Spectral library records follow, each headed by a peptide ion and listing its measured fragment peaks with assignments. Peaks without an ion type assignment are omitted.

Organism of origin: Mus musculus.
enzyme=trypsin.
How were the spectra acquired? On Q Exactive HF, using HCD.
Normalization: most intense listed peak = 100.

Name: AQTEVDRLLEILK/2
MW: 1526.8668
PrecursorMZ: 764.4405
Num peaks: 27
101.071 10 Q immonium
102.055 12 E immonium
129.102 56 y1-H2O+
130.086 36 y1-NH3+
147.113 81 y1+
183.076 17 b2-NH3+
200.103 36 b2+
201.124 16 int. EV-CO
229.119 8 int. EV
242.186 11 y2-H2O+
260.197 58 y2+
373.283 16 y3+
502.326 8 y4+
569.300 10 b10-H2O++
578.304 23 b10++
664.896 8 y11++
755.432 14 p-H2O++
800.389 8 b7+
884.591 11 y7+
913.474 9 b8+
1026.555 15 b9+
1098.699 8 y9+
1155.600 100 b10+
1227.728 8 y10+
1268.685 51 b11+
1328.776 18 y11+
1381.772 32 b12+
Probability correct: 99%

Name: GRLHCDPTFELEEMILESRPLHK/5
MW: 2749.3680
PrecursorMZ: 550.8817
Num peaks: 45
102.055 53 E immonium
104.053 15 M immonium
110.072 20 H immonium
120.081 48 F immonium
129.102 14 y1-H2O+
130.086 10 y1-NH3+
147.113 17 y1+
215.140 9 int. EL-CO
241.082 7 int. EE-H2O
243.133 12 int. EL
259.092 11 int. EE
261.091 9 int. EM
277.119 7 int. FE
284.173 7 y2+
341.658 18 b6++
390.187 11 b7++
431.703 53 b8-H2O++
433.745 10 y7++
440.708 31 b8++
464.276 7 b4+
475.219 7 int. PTFE
481.284 11 y8-H2O++
490.288 36 y8++
494.309 8 y4+
505.237 23 b9-H2O++
514.243 37 b9++
537.828 6 y9-H2O++
546.830 31 y9++
578.763 100 b10++
603.830 7 y10-NH3++
612.352 26 y10++
635.306 18 b11++
667.865 14 y11-H2O++
676.871 33 y11++
682.308 33 b6+
699.826 10 b12++
732.386 8 y12-H2O++
737.440 18 y6+
741.391 21 y12++
764.347 9 b13++
862.392 11 b8-H2O+
866.483 18 y7+
880.409 12 b8+
979.566 29 y8+
1156.518 9 b10+
Probability correct: 99%

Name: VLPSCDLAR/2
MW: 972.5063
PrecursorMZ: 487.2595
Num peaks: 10
112.087 7 R-NH3 immonium
175.119 12 y1+
185.165 74 a2+
213.160 16 b2+
359.242 24 y3+
381.184 99 y7++
482.246 36 b5-H2O+
577.275 30 y5+
664.308 83 y6+
761.359 100 y7+
Probability correct: 99%

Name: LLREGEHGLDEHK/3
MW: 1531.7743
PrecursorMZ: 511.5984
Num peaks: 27
102.055 4 E immonium
110.072 100 H immonium
129.102 35 y1-H2O+
130.086 23 y1-NH3+
147.113 27 y1+
199.181 6 a2+
245.078 7 int. DE
249.097 6 int. EH-H2O
266.162 13 y2-H2O+
267.108 14 int. EH
284.173 16 y2+
395.209 13 y3-H2O+
413.218 7 y3+
418.222 38 b7++
446.735 32 b8++
505.596 49 p-H2O+++
528.239 6 y4+
551.785 5 b10-H2O++
560.791 45 b10++
625.311 25 b11++
641.327 6 y5+
670.387 15 a6+
693.842 12 b12++
698.376 65 b6+
892.454 6 b8+
1120.573 12 b10+
1249.609 12 b11+
Probability correct: 99%

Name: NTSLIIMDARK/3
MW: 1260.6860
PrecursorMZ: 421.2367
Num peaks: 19
104.053 34 M immonium
129.102 100 y1-H2O+
130.086 34 y1-NH3+
147.113 57 y1+
187.629 10 y3++
188.103 22 a2+
216.098 19 b2+
310.662 9 y5++
314.207 14 int. SLI
367.204 19 y6++
374.251 71 y3+
398.203 14 b4-H2O+
423.747 22 y7++
480.287 10 y8++
489.278 62 y4+
511.288 12 b5-H2O+
620.317 91 y5+
733.402 68 y6+
846.490 19 y7+
Probability correct: 99%

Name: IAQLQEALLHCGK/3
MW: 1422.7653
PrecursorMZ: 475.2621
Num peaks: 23
101.071 54 Q immonium
102.055 13 E immonium
110.072 100 H immonium
129.102 51 y1-H2O+
130.086 24 y1-NH3+
147.113 44 y1+
157.134 70 a2+
185.128 34 b2+
187.108 12 y2-NH3+
307.143 28 y3+
313.187 24 b3+
444.203 55 y4+
490.751 16 y9-H2O++
491.247 28 y9-NH3++
557.286 33 y5+
611.324 21 y11-H2O++
611.815 15 y11-NH3++
670.370 24 y6+
741.410 27 y7+
870.449 40 y8+
981.487 14 y9-NH3+
998.506 16 y9+
1111.590 14 y10+
Probability correct: 99%